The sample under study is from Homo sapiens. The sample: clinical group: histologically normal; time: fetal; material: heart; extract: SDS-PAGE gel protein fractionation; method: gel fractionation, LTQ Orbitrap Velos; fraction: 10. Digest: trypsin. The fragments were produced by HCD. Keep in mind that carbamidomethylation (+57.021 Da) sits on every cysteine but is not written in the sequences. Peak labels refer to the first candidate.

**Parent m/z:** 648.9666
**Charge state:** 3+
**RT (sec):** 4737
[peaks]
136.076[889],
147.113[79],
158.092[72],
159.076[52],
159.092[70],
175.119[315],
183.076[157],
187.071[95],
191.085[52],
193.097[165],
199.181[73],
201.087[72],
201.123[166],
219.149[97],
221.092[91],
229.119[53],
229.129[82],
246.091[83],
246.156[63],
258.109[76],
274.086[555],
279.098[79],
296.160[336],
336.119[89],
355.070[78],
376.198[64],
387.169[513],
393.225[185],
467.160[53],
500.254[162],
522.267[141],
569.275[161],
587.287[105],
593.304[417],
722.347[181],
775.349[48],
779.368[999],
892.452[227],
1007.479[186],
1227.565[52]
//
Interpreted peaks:
  175.119 y1
  246.156 y2
  393.225 y3
  522.267 y4
  593.304 y5
  722.347 y6
  779.368 y7
  892.452 y8
  1007.479 y9
  1227.565 y11
  274.086 b2
  387.169 b3
  500.254 b4
  587.287 b5
  775.349 b7
  158.092 y1-NH3
  229.129 y2-NH3
  376.198 y3-NH3
  569.275 b5-H2O
  246.091 a2
  159.076 int GE-CO
  183.076 int EA-H2O
  187.071 int GE
  193.097 int GY-CO
  201.087 int EA
  201.123 int IS
  221.092 int GY
  229.119 int DL
  258.109 int GEA
  279.098 int YD
  336.119 int GYD
  467.160 int MGYD
  136.076 Imm-Y
Call: (ac)-ACLISMGYDLGEAEFAR [confident]
PTMs: acetylation on the N-terminus
Molecular formula: C84H129N21O28S2
Theoretical neutral mass: 1943.8757 Da
Precursor error: +1.1 ppm
Bond coverage: 15 of 16
Taxon: Homo sapiens
Order not fixed by the main ion series: A1-C2